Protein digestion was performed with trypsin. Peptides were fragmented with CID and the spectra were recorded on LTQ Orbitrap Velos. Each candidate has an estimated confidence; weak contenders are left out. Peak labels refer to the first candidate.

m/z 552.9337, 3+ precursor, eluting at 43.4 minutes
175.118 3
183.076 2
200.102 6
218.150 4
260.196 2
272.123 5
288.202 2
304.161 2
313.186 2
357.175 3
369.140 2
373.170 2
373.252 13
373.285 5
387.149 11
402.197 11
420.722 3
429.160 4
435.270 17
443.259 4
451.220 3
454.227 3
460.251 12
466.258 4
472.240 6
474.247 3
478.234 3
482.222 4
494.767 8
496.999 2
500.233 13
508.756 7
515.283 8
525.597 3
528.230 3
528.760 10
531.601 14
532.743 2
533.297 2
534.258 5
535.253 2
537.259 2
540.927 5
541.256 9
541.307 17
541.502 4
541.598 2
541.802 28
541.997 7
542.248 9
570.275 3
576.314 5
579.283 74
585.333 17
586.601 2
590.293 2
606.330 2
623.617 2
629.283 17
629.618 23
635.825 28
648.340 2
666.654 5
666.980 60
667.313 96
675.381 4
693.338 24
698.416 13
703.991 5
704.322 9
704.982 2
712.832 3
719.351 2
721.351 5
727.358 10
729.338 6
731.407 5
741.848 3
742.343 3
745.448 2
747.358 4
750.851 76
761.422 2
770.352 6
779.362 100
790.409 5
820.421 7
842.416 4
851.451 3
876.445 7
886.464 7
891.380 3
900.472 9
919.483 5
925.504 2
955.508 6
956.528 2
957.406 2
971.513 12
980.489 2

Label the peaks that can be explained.
y15(2+) (779.36) | y14(2+) (750.85) | y11(2+) (579.28) | y12(2+) (635.83) | y13(2+) (693.34) | precursor-CH4SO(3+) (531.60) | b5 (500.23) | b4 (387.15) | y10(2+) (528.76) | internal-AGA (200.10) | y15-H2O(2+) (770.35) | a5 (472.24) | b10(2+) (534.26) | b3 (272.12) | y2 (218.15) | b5-H2O (482.22) | y5 (443.26) | y15-CH4SO(2+) (747.36) | y14-NH3(2+) (742.34) | y9(2+) (478.23) | y8(2+) (420.72) | y14-H2O(2+) (741.85) | y11-H2O(2+) (570.28) | b4-H2O (369.14) | y6 (590.29)

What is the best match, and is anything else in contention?
1) VGDN[+0.9840]ITTDHIM[+15.9949]PAGAK (confidence 98%)

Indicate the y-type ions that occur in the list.
y2, y5, y6, y8, y9, y10, y11, y12, y13, y14 and y15.